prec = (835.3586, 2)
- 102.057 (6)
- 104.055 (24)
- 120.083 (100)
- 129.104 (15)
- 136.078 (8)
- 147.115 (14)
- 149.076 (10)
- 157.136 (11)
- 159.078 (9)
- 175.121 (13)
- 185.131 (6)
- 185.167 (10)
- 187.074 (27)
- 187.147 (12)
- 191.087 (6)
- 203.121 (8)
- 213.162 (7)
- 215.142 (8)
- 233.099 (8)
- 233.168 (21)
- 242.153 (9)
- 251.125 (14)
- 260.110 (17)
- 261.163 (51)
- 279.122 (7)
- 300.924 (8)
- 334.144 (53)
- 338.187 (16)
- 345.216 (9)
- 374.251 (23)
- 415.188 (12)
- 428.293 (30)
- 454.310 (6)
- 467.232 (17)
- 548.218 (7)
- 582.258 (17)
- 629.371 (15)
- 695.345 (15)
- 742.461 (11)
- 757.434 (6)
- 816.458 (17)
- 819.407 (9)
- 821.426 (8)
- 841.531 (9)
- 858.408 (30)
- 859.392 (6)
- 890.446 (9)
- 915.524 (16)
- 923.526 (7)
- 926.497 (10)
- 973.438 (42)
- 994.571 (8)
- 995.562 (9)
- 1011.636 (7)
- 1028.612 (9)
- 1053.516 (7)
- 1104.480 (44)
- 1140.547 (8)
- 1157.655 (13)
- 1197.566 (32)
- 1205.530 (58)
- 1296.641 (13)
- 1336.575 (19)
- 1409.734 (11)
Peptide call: GEFMTMDYLDEYR [near certain, 99%]
PTMs: none
Molecular formula: C73H104N16O25S2
Calculated monoisotopic mass: 1668.6800 Da
Error: +13.6 ppm
Explained intensity: 49%
Backbone bonds with an ion: 11 of 12
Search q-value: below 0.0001
Source protein: Elongation factor 4 (lepA, A0A2R7ZZX2)
Position in protein: 436-448
Measured neutral mass: 1668.703 Da
Stretches of unproven order: G1-E2
Peak identities: immonium F 120.083, y9 1205.530, b3 334.144, y8 1104.480, y7 973.438, y6 858.408, b2 187.074, immonium M 104.055, y10 1336.575, y3 467.232, y4 582.258, y2 338.187, y5 695.345, internal FM-CO 251.125, y1 175.121, a2 159.078, internal MT 233.099, immonium Y 136.078, internal FM 279.122, immonium E 102.057
Apparently also in the isolation window: VGEEVEIVGITEAPTK [z=2] - y1 147.115, y3 345.216, b4 415.188, y8 816.458, y9 915.524, y10 1028.612, y11 1157.655

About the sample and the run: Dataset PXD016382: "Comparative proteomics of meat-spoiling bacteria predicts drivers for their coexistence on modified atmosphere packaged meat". Sample details: material: bacterial cells; medium: meat simulation medium; time: exponential growth phase. Proteins were cut into peptides with trypsin. Instrument used: Q Exactive HF-X. Fragmentation used: HCD.